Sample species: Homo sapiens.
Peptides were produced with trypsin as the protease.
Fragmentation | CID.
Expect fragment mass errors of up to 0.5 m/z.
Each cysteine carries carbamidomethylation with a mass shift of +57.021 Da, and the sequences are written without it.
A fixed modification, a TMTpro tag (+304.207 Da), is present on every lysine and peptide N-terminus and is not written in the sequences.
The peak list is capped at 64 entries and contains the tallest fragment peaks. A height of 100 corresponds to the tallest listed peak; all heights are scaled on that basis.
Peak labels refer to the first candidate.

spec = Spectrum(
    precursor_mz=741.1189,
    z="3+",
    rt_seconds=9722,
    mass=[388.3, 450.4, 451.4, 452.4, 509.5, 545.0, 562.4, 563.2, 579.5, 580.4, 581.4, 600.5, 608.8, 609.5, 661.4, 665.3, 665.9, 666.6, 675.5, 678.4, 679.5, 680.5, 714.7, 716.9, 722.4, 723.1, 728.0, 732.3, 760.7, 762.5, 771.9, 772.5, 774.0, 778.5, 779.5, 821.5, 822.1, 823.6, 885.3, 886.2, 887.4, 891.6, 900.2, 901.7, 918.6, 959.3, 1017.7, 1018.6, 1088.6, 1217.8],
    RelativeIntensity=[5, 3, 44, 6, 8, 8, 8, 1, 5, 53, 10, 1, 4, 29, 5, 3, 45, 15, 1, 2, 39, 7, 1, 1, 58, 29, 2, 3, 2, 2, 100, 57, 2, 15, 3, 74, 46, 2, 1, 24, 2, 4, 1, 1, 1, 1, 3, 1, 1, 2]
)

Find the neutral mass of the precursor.
In daltons, 2220.335, from (m/z − 1.00728) × 3.

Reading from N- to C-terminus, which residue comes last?
Lysine, symbol K.

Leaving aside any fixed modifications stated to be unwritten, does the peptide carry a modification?
Negative.

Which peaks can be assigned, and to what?
451.4 y1, 452.4 y1 iso1, 509.5 b7^2+, 545.0 b8^2+, 562.4 y2-H2O, 563.2 y2-H2O iso1, 580.4 y2, 581.4 y2 iso1, 609.5 b9^2+, 661.4 y3-H2O, 665.9 b10^2+, 679.5 y3, 680.5 y3 iso1, 722.4 b11^2+, 760.7 y4-H2O, 771.9 b12^2+, 778.5 y4, 779.5 y4 iso1, 821.5 b13^2+, 886.2 b14^2+, 891.6 y5, 918.6 b6, 1017.7 b7, 1018.6 b7 iso1, 1217.8 b9

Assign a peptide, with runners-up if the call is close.
SILNADVAELLVVEK
Match confidence: very high
Competing matches: none

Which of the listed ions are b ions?
b6, b7, b8, b9, b10, b11, b12, b13 and b14.